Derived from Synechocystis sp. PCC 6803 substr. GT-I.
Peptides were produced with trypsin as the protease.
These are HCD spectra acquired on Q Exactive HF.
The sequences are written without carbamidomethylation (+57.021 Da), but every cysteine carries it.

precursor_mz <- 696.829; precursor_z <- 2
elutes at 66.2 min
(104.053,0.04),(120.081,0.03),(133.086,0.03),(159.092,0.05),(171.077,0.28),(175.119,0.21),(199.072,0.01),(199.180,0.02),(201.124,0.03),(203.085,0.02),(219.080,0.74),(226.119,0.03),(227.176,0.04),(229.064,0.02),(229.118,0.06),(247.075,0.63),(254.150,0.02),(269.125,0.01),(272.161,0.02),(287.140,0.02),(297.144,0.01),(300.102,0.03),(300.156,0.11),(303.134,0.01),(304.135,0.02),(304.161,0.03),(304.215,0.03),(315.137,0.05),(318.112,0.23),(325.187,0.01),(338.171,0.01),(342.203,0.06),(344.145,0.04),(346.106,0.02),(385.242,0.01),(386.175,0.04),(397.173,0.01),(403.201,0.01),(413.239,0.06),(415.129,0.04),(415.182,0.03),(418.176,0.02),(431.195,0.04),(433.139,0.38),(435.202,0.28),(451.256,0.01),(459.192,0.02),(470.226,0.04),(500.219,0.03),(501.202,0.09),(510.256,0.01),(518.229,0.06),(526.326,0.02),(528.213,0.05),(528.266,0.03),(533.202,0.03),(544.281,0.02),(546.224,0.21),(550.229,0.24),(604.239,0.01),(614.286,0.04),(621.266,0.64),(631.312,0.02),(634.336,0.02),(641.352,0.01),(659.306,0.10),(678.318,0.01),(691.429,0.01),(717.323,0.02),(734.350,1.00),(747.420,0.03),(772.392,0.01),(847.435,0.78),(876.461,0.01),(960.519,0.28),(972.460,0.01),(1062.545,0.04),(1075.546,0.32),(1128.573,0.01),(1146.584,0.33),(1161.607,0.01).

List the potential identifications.
DMADLLLADMER
Conf.: near certain, 99%
Alternatives: none

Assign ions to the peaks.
{"y6": 734.35, "y7": 847.44, "a2": 219.08, "y5": 621.27, "b2": 247.08, "b4": 433.14, "y10": 1146.58, "y9": 1075.55, "y3": 435.20, "y8": 960.52, "y4": 550.23, "b3": 318.11, "b5": 546.22, "y1": 175.12, "int ADL": 300.16, "b6": 659.31, "int ADLL": 413.24, "a5": 518.23, "int DL": 229.12, "int DLL": 342.20, "b5-H2O": 528.21, "int LL": 227.18, "b4-H2O": 415.13, "int MADL": 431.20, "imm(M)": 104.05, "y2": 304.16, "int DL-CO": 201.12, "b3-H2O": 300.10, "y4-NH3": 533.20, "int MA": 203.09, "int LL-CO": 199.18, "a6": 631.31, "y6-NH3": 717.32, "y3-NH3": 418.18, "b2-H2O": 229.06, "b7": 772.39, "y5-NH3": 604.24, "y10-H2O": 1128.57}
Probable second peptide in the scan: ASISELTPQVWEIMQTVR (3+), giving b3 272.16, y5 634.34, y6 747.42, y7 876.46, y8 1062.55, y9 1161.61